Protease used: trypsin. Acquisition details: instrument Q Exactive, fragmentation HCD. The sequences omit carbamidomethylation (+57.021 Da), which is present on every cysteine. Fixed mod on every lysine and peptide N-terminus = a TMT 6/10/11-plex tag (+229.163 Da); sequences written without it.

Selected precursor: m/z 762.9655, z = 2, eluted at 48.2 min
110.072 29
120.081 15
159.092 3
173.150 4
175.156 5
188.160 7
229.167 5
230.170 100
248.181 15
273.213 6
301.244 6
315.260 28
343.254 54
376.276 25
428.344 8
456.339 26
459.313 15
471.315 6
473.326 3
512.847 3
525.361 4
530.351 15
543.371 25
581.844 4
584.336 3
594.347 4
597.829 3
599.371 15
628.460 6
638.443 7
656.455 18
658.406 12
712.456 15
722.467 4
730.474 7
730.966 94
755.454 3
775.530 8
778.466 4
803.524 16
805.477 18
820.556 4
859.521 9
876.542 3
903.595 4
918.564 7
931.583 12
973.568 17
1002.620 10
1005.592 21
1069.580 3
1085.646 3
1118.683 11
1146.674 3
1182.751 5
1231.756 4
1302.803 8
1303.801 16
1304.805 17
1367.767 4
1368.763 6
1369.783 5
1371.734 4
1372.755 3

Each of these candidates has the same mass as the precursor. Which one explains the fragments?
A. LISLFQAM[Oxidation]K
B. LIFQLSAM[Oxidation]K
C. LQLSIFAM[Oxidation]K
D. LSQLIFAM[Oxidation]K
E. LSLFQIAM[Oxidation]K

Candidate A.

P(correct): 99%
Assigned peaks:
  120.081 imm. F
  230.170 cleaved tag
  315.260 a(1)
  343.254 b(1)
  376.276 y(1)
  428.344 a(2)
  456.339 b(2)
  459.313 y(2)-CH4SO
  525.361 b(3)-H2O
  530.351 y(3)-CH4SO
  543.371 b(3)
  594.347 y(3)
  628.460 a(4)
  638.443 b(4)-H2O
  656.455 b(4)
  658.406 y(4)-CH4SO
  730.966 prec-CH4SO^2+
  775.530 a(5)
  803.524 b(5)
  805.477 y(5)-CH4SO
  918.564 y(6)-CH4SO
  931.583 b(6)
  1002.620 b(7)
  1005.592 y(7)-CH4SO
  1118.683 y(8)-CH4SO